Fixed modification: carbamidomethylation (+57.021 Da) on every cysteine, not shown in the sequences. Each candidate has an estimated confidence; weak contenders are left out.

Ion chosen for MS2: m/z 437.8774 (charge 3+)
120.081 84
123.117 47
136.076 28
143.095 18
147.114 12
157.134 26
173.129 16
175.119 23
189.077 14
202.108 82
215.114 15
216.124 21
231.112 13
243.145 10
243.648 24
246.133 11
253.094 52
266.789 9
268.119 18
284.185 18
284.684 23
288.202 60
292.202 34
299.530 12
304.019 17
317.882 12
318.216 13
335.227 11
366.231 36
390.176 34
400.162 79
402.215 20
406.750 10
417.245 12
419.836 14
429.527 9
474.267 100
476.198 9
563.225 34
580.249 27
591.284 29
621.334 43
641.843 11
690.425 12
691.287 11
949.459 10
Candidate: N[+0.9840]HFYQFGEIR, 98%
Share of listed intensity explained: 43%
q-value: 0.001
Protein match: Pre-mRNA-splicing factor RBM22 (RBM22, Q9NW64)
Residues: 250-259
Stretches of unproven order: N1-H2
Fragment matches: 175.119 -> y(1), 288.202 -> y(2), 417.245 -> y(3), 474.267 -> y(4), 621.334 -> y(5), 253.094 -> b(2), 400.162 -> b(3), 563.225 -> b(4), 691.287 -> b(5), 120.081 -> immonium F, 136.076 -> immonium Y

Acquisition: Species sampled: Homo sapiens. The enzyme used for digestion was trypsin. For these measurements the instrument was Q Exactive and fragmentation was done by HCD.